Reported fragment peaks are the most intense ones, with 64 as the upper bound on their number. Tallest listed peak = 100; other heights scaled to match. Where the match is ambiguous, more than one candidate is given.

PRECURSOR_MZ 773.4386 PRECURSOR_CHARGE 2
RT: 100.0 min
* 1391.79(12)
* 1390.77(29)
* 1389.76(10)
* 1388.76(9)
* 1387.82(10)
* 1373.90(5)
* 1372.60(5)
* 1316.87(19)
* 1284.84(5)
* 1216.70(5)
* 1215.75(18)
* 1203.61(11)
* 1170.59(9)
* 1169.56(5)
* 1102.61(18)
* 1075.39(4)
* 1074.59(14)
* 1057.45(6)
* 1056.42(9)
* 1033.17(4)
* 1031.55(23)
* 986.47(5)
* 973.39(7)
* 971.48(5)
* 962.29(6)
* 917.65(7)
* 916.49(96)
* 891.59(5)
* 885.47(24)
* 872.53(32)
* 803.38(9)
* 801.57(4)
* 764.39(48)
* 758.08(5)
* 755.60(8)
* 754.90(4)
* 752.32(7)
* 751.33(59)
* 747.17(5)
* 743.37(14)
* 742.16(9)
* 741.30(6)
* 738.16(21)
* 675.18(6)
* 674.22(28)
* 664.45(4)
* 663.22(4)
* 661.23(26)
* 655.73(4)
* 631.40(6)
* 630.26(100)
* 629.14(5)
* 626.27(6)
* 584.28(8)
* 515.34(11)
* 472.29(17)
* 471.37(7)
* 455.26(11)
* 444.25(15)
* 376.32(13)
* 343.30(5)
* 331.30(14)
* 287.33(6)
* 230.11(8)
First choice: [TMT6plex]-TLADIETTPLSR
Posterior probability: 99%
Modifications: a TMT 6/10/11-plex tag on the N-terminus
Molecular formula: C64[13C]4H117N16[15N]O23
Theoretical neutral mass: 1544.8613 Da
Intensity explained: 51%
Cleavages seen: 9 of 11
Source protein: 26S proteasome non-ATPase regulatory subunit 3 (PAPYR_5327, A0ABQ8UKQ9)
Protein's organism: Paratrimastix pyriformis
Annotated peaks: 472.29 y4, 803.38 y7, 916.49 y8, 1031.55 y9, 1102.61 y10, 1215.75 y11, 331.30 b1, 444.25 b2, 515.34 b3, 630.26 b4, 743.37 b5, 872.53 b6, 973.39 b7, 1074.59 b8, 1284.84 b10, 455.26 y4-17, 764.39 precursor-18^2, 631.40 b4+i, 917.65 y8+i, 1216.70 y11+i

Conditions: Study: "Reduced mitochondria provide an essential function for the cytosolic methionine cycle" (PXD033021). Organism(s): Paratrimastix pyriformis. Experimental condition: material: cells; tmt channels: differential centrifugation subcellular fractions (LOPIT). Enzyme used for proteolysis: trypsin. Instrument: Orbitrap Fusion (fragmentation by CID). Fragment m/z values are accurate only to about 0.5.